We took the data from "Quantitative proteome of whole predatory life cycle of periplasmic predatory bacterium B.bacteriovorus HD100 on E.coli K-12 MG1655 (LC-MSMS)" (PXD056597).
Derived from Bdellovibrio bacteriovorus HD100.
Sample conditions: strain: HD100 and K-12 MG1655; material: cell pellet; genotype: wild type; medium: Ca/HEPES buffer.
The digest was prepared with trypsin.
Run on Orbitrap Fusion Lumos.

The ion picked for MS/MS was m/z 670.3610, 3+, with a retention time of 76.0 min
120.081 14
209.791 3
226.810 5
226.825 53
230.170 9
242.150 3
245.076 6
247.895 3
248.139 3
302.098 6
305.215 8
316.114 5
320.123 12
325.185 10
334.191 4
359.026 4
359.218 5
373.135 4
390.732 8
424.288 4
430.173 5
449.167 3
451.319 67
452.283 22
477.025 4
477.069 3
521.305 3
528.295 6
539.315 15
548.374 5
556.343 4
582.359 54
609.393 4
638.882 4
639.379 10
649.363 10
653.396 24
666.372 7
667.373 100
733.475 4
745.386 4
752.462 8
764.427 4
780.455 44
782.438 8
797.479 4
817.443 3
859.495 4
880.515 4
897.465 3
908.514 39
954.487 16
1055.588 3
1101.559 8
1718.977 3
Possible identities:
1. (tmtpro)-FSQIQFGDEAMK(tmtpro) 99%
Chemical formula: C78[13C]14H143N17[15N]4O26S | Calculated monoisotopic mass: 2008.0585 Da | Precursor error: +1.3 ppm | Matched intensity: 75% | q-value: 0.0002 | From protein: Putative branched-chain amino acid aminotransferase (Bd0947, Q6MPB1) | Precursor neutral mass: 2008.061 Da | Residues whose order the peaks leave open: none
Matched peaks:
immonium F	120.081
internal QI	242.150
internal DE	245.076
internal GDE	302.098
whole tag	305.215
internal DEA	316.114
internal FGD	320.123
internal GDEA	373.135
a1+	424.288
internal FGDE	449.167
y1+	451.319
b1+	452.283
b2-H2O+	521.305
b2+	539.315
y2+	582.359
a3+	639.379
b3-H2O+	649.363
y3+	653.396
b3+	667.373
a4+	752.462
y4-H2O+	764.427
b4+	780.455
y4+	782.438
a5+	880.515
y5+	897.465
b5+	908.514
y6+	954.487
b6+	1055.588
y7+	1101.559